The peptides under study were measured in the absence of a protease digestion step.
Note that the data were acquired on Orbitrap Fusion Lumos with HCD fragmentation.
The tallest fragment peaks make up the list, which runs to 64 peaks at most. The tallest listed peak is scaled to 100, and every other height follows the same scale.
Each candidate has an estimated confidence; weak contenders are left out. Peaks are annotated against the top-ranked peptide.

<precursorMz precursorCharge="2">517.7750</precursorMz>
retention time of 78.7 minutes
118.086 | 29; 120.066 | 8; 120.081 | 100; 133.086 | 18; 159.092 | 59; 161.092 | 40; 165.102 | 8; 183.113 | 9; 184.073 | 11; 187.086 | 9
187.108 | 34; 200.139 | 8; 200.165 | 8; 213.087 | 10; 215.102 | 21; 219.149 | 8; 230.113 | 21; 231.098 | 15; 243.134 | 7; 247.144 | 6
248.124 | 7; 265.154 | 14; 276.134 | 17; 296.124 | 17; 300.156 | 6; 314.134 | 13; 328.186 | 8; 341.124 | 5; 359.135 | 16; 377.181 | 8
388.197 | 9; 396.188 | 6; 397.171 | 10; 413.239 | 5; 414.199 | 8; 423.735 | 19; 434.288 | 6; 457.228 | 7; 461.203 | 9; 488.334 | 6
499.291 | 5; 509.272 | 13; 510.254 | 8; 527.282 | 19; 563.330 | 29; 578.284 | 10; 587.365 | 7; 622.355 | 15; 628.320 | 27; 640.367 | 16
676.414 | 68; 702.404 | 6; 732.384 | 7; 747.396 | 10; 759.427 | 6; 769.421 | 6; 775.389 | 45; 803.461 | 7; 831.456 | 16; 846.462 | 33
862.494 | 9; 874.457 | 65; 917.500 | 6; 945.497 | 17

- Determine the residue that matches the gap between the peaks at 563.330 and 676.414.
  The separation is 113.084, consistent with leucine or isoleucine (L/I) at residue mass 113.084.

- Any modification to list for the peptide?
  No.

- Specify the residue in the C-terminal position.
  It is alanine (A).

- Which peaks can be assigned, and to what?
  - 161.092: y2 +AA
- 563.330: y5 +RFV
- 676.414: y6 +I
- 862.494: y7 +W
- 359.135: b3 +DGW
- 628.320: b5 +IR
- 775.389: b6 +F
- 388.197: b6++
- 874.457: b7 +V
- 945.497: b8 +A
- 341.124: b3-H2O
- 747.396: a6
- 846.462: a7
- 917.500: a8
- 219.149: int FV-CO
- 247.144: int FV
- 120.081: Imm-F
- 159.092: Imm-W

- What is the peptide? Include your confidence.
  DGWIRFVAA (99%)